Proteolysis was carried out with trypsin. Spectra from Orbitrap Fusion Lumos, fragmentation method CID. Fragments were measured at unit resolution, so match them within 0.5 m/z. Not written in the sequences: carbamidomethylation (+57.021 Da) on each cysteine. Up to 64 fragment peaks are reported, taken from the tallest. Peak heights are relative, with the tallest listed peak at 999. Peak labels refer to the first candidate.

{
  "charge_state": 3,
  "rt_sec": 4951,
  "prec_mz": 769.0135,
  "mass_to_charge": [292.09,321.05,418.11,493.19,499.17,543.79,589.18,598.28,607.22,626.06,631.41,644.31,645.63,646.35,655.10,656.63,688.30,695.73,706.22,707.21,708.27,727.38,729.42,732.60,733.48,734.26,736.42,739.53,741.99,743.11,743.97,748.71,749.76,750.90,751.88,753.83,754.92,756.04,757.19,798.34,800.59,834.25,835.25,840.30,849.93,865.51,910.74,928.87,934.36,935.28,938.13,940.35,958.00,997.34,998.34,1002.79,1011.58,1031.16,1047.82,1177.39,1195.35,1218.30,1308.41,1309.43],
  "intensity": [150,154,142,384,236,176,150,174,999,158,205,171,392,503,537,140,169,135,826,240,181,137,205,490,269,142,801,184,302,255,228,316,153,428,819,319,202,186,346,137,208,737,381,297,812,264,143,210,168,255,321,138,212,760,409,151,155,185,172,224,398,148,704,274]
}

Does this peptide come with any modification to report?
None.

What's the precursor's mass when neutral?
First m/z − 1.00728, then × 3: 2304.019 Da.

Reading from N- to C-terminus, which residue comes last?
Residue: lysine (K).

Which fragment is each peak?
y4+ 493.19, y5+ +N 607.22, y6+ +V 706.22, y7+ +Q 834.25, y8+ +Y 997.34, y8++ 499.17, y12++ 751.88, y16++ 1011.58, b6+ 688.30, b8+ +DM 934.36, b10+ +CT 1195.35, b10++ 598.28, b11+ +L 1308.41, b11++ 655.10, b12++ +Y 736.42, b14++ +QV 849.93, b10-H2O+ 1177.39, b11-H2O++ 645.63, b12-H2O++ 727.38, y5-H2O+ or b10-H2O++ 589.18, b13++ or y13-H2O++ 800.59, y6+ isotope 707.21, y7+ isotope 835.25, y8+ isotope 998.34, b11+ isotope 1309.43

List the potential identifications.
VLAQFEDMCTLYQVNCEGK (secure, 99%)